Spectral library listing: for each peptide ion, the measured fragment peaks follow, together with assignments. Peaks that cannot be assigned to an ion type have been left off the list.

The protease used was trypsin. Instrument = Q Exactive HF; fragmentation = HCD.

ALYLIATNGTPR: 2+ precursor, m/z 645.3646
157.1336 [17%] a2
175.1190 [4%] y1
185.1284 [24%] b2
199.1802 [3%] internal LI-CO
227.1750 [3%] internal LI
249.1595 [18%] internal LY-CO
255.1447 [4%] y2-NH3
272.1715 [15%] y2
277.1546 [21%] internal LY
298.2119 [5%] internal LIA
348.1916 [70%] b3
349.6816 [1%] y7-H2O^2
373.2191 [3%] y3
390.2378 [7%] internal LYL
406.2257 [2%] y8-H2O^2
412.2289 [1%] y4-H2O
430.2408 [8%] y4
433.2807 [12%] a4
461.2757 [29%] b4
527.2563 [1%] y5-NH3
544.2829 [14%] y5
546.3647 [3%] a5
574.3613 [4%] b5
627.3163 [2%] y6-H2O
628.3045 [1%] y6-NH3
698.3585 [7%] y7-H2O
699.3474 [4%] y7-NH3
716.3685 [100%] y7
811.4432 [7%] y8-H2O
812.4329 [3%] y8-NH3
829.4528 [85%] y8
924.5253 [2%] y9-H2O
925.5173 [1%] y9-NH3
942.5361 [37%] y9
1105.5985 [18%] y10
ID confidence: confident

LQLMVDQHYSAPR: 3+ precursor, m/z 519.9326
175.1193 [11%] y1
214.1551 [14%] a2
225.1233 [42%] b2-NH3
242.1498 [100%] b2
272.1717 [22%] y2
343.2083 [24%] y3
346.1430 [8%] internal MVD
355.2338 [16%] b3
365.6855 [16%] y6^2
420.7090 [16%] y7-H2O^2
421.2035 [17%] y7-NH3^2
430.2413 [46%] y4
487.2269 [16%] y8^2
536.7595 [33%] y9^2
593.3053 [58%] y5
602.2817 [39%] y10^2
658.8235 [36%] y11^2
714.3402 [24%] y12-NH3^2
730.3629 [43%] y6
858.4206 [23%] y7
973.4484 [36%] y8
1072.5127 [23%] y9
ID confidence: confident